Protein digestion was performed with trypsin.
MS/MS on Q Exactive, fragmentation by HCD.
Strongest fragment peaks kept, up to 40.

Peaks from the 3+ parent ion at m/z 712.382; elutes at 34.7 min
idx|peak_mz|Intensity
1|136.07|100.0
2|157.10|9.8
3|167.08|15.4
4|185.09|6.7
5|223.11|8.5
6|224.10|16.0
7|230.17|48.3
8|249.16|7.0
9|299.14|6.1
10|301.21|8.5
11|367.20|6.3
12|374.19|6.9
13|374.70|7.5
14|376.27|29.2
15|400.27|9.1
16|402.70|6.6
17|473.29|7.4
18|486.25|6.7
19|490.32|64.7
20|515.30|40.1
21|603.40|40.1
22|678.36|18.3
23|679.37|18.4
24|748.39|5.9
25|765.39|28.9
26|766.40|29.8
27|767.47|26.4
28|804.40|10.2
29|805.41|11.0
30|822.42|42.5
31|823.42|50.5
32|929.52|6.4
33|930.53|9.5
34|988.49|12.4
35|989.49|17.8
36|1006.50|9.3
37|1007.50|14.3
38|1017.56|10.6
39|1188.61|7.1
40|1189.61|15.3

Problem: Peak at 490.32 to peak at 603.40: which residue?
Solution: Spacing 113.08 -> leucine or isoleucine (L/I), residue mass 113.08.

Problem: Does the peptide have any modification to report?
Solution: Yes. To be listed: a TMT 6/10/11-plex tag on the N-terminus and a TMT 6/10/11-plex tag on K15.

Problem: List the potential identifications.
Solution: {"[TMT6plex]-AVDYSGPSLSYYINK[TMT6plex]": 0.99}

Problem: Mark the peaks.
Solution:
136.07 immonium Y
490.32 y2
230.17 intact tag
822.42 b6
515.30 b3
603.40 y3
376.27 y1
765.39 b5
678.36 b4
167.08 int PS-H2O
988.49 b8-H2O
804.40 b6-H2O
157.10 int PS-CO
1006.50 b8
400.27 b2
301.21 b1
473.29 y2-NH3
1188.61 b10-H2O
185.09 int PS
929.52 y5

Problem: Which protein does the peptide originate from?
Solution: Protein MAINTENANCE OF PSII UNDER HIGH LIGHT 1 (MPH1, Q9FL44), residues 159 to 173; it is shared, with other genes numbering 2.

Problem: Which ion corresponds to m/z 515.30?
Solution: Ion b3 is the peak at m/z 515.30: the first 3 residues (AVD), charge 1+.

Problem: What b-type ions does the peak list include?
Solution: b1, b2, b3, b4, b5, b6 and b8.